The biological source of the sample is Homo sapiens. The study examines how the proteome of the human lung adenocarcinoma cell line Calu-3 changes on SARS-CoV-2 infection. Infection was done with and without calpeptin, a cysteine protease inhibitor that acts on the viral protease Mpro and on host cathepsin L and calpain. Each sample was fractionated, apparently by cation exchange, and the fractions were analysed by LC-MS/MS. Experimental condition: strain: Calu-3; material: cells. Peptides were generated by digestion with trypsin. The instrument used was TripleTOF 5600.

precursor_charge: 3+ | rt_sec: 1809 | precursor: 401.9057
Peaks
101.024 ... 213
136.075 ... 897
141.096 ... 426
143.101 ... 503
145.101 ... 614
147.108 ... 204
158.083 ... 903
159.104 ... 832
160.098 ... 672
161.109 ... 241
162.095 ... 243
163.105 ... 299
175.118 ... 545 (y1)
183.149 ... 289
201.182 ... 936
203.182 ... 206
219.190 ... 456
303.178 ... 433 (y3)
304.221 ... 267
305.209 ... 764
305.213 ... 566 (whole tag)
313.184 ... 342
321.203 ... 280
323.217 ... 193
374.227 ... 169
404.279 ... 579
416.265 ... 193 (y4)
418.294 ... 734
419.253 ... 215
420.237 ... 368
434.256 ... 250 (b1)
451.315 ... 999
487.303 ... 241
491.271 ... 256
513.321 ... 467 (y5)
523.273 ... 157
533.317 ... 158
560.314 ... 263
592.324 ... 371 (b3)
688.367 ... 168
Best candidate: (itraq8)-ETGVPIAGR (highly likely)
Modifications: an iTRAQ 8-plex tag on the N-terminus
Chemical formula: C45[13C]7H90N15[15N]O16
Monoisotopic mass: 1202.6926 Da
Error: +2.2 ppm
Share of listed intensity explained: 17%
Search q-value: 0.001
Neutral mass: 1202.695 Da